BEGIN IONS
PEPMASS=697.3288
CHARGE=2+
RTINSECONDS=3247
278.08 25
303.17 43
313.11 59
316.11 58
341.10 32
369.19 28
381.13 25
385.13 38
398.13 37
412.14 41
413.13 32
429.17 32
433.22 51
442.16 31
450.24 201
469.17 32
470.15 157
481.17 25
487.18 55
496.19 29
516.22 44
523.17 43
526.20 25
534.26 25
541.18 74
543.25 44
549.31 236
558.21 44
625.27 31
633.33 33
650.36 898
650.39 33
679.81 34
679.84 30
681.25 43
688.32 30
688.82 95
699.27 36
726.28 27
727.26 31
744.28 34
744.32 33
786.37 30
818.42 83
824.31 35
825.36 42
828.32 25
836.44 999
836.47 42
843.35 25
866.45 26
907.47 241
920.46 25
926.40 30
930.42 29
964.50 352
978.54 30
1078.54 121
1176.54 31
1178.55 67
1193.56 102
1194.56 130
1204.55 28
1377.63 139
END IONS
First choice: AEDNGAWTVFQR [0.99]
Chemical formula: C61H88N18O20
Calculated monoisotopic mass: 1392.6422 Da
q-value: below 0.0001
Measured neutral mass: 1392.643 Da
Order not shown by the fragments: A1-E2, Q11-R12
Ion assignments: 303.17 y2, 316.11 b3, 412.14 b4-H2O, 413.13 b4-NH3, 433.22 y3-NH3, 450.24 y3, 469.17 b5-H2O, 470.15 b5-NH3, 487.18 b5, 541.18 b6-NH3, 549.31 y4, 558.21 b6, 633.33 y5-NH3, 650.36 y5, 688.32 precursor-H2O++, 726.28 b7-H2O, 727.26 b7-NH3, 836.44 y6, 907.47 y7, 926.40 b9-H2O, 964.50 y8, 1078.54 y9, 1176.54 y10-NH3, 1193.56 y10, 1194.56 y10 isotope

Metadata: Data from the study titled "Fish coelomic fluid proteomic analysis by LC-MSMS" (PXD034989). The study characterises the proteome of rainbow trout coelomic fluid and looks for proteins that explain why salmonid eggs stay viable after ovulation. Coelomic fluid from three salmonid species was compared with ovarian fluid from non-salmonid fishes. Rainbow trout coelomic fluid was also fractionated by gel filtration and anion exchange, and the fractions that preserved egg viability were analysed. For digestion, trypsin was used. Acquisition was done on timsTOF Pro.